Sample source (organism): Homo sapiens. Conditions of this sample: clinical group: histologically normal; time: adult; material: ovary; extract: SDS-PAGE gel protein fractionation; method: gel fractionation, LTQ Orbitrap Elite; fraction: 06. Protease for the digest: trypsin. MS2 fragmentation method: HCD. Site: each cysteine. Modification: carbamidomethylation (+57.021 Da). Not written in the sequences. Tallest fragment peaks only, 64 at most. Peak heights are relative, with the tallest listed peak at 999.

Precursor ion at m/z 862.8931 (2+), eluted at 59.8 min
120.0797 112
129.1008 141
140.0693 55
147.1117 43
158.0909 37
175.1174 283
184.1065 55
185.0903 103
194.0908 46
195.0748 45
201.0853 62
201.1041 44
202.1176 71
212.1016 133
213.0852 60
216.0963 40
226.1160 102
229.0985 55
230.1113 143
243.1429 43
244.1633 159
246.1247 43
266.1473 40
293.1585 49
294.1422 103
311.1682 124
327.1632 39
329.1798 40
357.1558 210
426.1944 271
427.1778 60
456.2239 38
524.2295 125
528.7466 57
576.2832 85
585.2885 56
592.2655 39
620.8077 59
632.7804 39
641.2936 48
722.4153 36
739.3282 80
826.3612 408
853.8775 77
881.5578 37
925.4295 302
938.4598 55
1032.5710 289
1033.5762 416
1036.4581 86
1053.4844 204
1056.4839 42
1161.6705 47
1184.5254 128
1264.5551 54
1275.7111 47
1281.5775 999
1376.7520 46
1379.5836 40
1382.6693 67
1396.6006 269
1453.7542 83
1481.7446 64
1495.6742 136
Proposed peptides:
- QTVDPMQVSFNTSDR 90%
Formula: C71H113N21O27S
Mass error: -6.9 ppm
Protein match: ATP-dependent RNA helicase TDRD9 (TDRD9, Q8NDG6)
Protein's organism: Homo sapiens
Stretches of unproven order: Q1-T2, N11-D14
Fragment matches:
imm(F)	120.08
y_1-NH3	158.09
y_1	175.12
int(PM-CO)	201.10
a_2	202.12
b_2-H2O	212.10
b_2-NH3	213.09
int(NT)	216.10
int(PM)	229.10
b_2	230.11
b_3-H2O	311.17
b_3	329.18
int(PMQ)	357.16
b_4-H2O	426.19
b_4-NH3	427.18
int(PMQV)	456.22
b_5-NH3	524.23
y_5	592.27
y_11-NH3 2+	632.78
y_11 2+	641.29
y_6	739.33
y_7	826.36
prec-H2O 2+	853.88
y_8	925.43
y_9-NH3	1036.46
y_9	1053.48
y_10	1184.53
y_11-NH3	1264.56
y_11	1281.58
y_12-NH3	1379.58
y_12	1396.60
y_13	1495.67